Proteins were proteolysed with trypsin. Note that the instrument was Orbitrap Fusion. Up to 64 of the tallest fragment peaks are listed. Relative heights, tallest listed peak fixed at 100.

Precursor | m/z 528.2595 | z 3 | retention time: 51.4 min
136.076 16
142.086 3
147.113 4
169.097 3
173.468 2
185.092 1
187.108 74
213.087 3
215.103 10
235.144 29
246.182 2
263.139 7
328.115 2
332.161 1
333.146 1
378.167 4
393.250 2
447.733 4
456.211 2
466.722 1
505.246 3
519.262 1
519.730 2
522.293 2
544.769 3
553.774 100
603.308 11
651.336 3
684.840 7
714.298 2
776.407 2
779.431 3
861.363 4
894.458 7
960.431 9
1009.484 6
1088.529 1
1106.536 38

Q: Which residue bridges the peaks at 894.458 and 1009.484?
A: Peak-to-peak difference 115.026; matches aspartate (D), residue mass 115.027.

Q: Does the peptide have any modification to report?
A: Negative.

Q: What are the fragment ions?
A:
* 147.11 = y(1)
* 246.18 = y(2)
* 393.25 = y(3)
* 522.29 = y(4)
* 651.34 = y(5)
* 779.43 = y(6)
* 894.46 = y(7)
* 447.73 = y(7)(2+)
* 1009.48 = y(8)
* 505.25 = y(8)(2+)
* 1106.54 = y(9)
* 553.77 = y(9)(2+)
* 603.31 = y(10)(2+)
* 684.84 = y(11)(2+)
* 215.10 = b(2)
* 378.17 = b(3)
* 466.72 = b(8)(2+)
* 1088.53 = y(9)-18
* 544.77 = y(9)-18(2+)
* 187.11 = a(2)
* 185.09 = int(PD-28)
* 213.09 = int(PD)
* 235.14 = int(VY-28)
* 263.14 = int(VY)
* 328.12 = int(PDD)
* 456.21 = int(PDDK)
* 714.30 = int(PDDKEE)
* 136.08 = imm Y

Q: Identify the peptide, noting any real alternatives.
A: DVYVPDDKEEFVK, probability 99%

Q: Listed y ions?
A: y1, y2, y3, y4, y5, y6, y7, y8, y9, y10 and y11.

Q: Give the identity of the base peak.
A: For m/z 553.774, the assignment is y(9)(2+): the last 9 residues (PDDKEEFVK), charge 2+.